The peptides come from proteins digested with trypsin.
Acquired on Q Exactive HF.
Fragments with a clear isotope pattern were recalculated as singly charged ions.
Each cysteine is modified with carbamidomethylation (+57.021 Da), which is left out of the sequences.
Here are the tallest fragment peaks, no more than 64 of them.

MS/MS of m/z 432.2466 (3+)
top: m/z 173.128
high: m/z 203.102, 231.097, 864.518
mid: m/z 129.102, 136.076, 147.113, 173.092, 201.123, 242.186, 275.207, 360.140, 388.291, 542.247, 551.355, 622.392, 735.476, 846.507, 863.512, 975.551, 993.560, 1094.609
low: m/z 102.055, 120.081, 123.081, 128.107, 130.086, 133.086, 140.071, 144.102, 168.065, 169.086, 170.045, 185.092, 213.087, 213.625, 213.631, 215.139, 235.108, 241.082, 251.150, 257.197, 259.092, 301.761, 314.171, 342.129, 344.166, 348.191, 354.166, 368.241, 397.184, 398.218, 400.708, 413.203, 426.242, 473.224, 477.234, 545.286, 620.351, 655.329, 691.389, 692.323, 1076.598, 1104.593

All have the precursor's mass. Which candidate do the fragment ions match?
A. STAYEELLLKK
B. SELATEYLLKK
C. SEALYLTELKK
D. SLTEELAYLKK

D, SLTEELAYLKK. Count of matched b and y ions: 3 for A, 3 for B, 3 for C and 11 for D.

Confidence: high
Peak labels: {"173.128": "a2", "864.518": "y7", "203.102": "internal TE-28", "231.097": "internal TE", "622.392": "y5", "1094.609": "y9", "129.102": "y1-18", "551.355": "y4", "735.476": "y6", "201.123": "b2", "846.507": "y7-18", "275.207": "y2", "975.551": "y8-18", "360.140": "internal TEE", "388.291": "y3", "136.076": "imm. Y", "993.560": "y8", "542.247": "b5-18", "147.113": "y1", "242.186": "internal LK", "348.191": "internal LAY", "130.086": "y1-17", "655.329": "b6-18", "477.234": "internal ELAY", "102.055": "imm. E", "213.087": "internal TE-18", "426.242": "precursor-18^3", "215.139": "internal LT", "1076.598": "y9-18", "342.129": "internal TEE-18", "314.171": "internal ELA", "413.203": "b4-18", "257.197": "y2-18", "241.082": "internal EE-18", "259.092": "internal EE", "473.224": "internal LTEE", "368.241": "y6^2", "235.108": "internal AY"}